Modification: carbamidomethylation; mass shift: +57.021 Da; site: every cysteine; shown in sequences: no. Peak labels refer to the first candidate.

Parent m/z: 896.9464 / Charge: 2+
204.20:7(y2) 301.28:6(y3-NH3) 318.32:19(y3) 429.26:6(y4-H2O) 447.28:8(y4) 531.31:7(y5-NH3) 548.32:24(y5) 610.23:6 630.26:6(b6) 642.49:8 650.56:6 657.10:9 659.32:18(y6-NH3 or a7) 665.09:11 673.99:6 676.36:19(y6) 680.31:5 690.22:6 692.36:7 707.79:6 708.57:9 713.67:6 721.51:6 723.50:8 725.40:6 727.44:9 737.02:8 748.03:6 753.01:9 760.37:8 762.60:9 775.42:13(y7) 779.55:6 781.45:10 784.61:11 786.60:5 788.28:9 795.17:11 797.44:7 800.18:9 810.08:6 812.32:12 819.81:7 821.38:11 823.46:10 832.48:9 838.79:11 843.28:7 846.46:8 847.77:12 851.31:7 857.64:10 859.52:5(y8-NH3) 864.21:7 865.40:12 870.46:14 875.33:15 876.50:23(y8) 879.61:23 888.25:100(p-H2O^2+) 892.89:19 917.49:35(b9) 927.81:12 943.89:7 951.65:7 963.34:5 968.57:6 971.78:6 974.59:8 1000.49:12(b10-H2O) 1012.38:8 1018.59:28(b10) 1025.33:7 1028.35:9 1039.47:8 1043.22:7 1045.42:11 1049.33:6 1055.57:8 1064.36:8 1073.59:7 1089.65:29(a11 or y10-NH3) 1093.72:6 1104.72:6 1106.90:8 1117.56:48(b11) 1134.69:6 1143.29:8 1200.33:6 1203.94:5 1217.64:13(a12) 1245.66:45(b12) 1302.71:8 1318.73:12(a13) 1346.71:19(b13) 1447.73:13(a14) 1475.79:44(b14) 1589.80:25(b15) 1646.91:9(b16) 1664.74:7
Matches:
- VTSREGGMVTVQTENGK, probability 99%
Modifications: none
Molecular formula: C72H125N23O28S
Matched intensity: 49%
Backbone bonds with an ion: 9 of 16
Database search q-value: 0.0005
Organism: Pogona vitticeps
Observed mass: 1791.878 Da
Stretches of unproven order: V1-G6, G7-V9

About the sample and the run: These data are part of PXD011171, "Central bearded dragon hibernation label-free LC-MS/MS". The sample is from Pogona vitticeps. Proteins were subjected to digestion with trypsin. Instrument for these spectra: Orbitrap Fusion Lumos. Fragment m/z values are accurate only to about 0.5.